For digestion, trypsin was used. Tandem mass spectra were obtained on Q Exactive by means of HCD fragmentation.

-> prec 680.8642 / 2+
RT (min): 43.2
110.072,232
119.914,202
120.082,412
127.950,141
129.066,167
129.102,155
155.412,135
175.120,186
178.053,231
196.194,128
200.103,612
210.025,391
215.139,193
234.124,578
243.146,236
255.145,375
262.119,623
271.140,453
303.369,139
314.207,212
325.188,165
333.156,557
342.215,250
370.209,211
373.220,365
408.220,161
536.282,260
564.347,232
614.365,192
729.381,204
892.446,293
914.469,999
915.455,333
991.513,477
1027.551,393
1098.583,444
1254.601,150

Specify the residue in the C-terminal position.
Lysine, K.

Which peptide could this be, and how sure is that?
AGAAVVDQIQFNK
P(correct): 0.99

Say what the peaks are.
| m/z | ion |
|---|---|
| 120.082 | immonium F |
| 129.066 | b2 |
| 129.102 | y1-H2O |
| 200.103 | b3 |
| 243.146 | y2-H2O |
| 271.140 | b4 |
| 342.215 | a5 |
| 370.209 | b5 |
| 408.220 | y3 |
| 536.282 | y4 |
| 892.446 | y7 |
| 991.513 | y8 |
Further peaks fit a co-eluting peptide: NFAIGQDIQPTR [z=2] - y1 175.120, b2 262.119, b3 333.156, y3 373.220, y5 614.365, y8 914.469, y9 1027.551, y10 1098.583